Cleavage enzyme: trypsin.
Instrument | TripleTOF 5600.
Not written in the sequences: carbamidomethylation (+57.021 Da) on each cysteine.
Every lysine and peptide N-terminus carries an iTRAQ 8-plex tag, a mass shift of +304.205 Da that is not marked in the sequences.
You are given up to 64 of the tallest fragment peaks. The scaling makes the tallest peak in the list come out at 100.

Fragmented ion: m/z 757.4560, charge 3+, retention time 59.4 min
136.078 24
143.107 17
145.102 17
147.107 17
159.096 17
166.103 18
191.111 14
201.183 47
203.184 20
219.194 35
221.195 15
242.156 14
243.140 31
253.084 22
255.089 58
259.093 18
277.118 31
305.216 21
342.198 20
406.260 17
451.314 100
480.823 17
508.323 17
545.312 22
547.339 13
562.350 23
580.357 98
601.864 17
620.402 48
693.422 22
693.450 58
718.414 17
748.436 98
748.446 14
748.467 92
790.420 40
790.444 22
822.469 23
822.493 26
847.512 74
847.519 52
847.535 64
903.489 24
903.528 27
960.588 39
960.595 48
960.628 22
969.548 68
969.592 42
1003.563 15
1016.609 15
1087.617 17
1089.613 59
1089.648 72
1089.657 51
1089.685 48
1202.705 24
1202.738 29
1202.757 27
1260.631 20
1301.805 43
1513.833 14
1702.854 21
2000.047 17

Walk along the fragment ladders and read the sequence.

The precursor, m/z 757.4560 with charge state 3+, has neutral mass 2269.346 Da.

y series (read from the C-terminus; start 19.018, water plus a proton):
y1 451.314: +432.296 = K(+304.21)
y2 580.357: +129.043 = E
y3 693.450: +113.093 = L/I
y4 822.493: +129.043 = E
y5 969.548: +147.055 = F
How far from the last y ion to MH+? 1300.81 = an unassigned stretch

b series, read from the N-terminus, starting from a proton (1.007):
b1 406.260: +405.253 = T with the terminal +304.21
b3 620.402: +214.142 = maybe L/I + T; order not shown
b4 748.446: +128.044 = Q
b5 847.519: +99.073 = V
b6 960.595: +113.076 = L/I
b7 1089.648: +129.053 = E
b8 1202.738: +113.090 = L/I
b9 1301.805: +99.067 = V

So far the sequence reads T<214.142>QVLELVFELEK, with masses in place of the unread parts. Any L could be I.

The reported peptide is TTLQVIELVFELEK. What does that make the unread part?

TL weighs 214.132, for the gap of 214.142.
The whole peptide comes to 2269.339 Da, against 2269.346 measured.

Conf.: confident, 99%
Peak identities:
y1 +K: 451.314
y2 +E: 580.357
y3 +L: 693.450
y4 +E: 822.493
y5 +F: 969.548
b1 +T: 406.260
b3 +TL: 620.402
b4 +Q: 748.446
b5 +V: 847.519
b6 +I: 960.595
b7 +E: 1089.648
b8 +L: 1202.738
b9 +V: 1301.805
y2-18: 562.350